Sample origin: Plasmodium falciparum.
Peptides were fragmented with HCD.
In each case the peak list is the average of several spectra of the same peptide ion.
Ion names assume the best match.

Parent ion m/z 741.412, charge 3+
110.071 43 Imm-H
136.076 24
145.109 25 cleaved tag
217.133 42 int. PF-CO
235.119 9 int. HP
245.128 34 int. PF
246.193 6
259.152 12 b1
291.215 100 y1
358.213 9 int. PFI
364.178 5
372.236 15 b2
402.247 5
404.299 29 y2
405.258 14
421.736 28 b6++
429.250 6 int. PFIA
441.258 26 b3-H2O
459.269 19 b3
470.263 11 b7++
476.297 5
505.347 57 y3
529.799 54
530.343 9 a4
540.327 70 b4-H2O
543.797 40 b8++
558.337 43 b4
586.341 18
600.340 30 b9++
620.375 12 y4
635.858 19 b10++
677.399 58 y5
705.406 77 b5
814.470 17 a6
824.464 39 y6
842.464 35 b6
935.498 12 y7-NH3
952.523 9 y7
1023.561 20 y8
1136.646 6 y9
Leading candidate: [iTRAQ4plex]-NLSVFHPFIAQFGDTLK[iTRAQ4plex]
Match confidence: 0.99
Chemical formula: C100[13C]6H160N24[15N]2O26; Theoretical neutral mass: 2221.2139 Da; Matched intensity: 88%; Order not shown by the fragments: none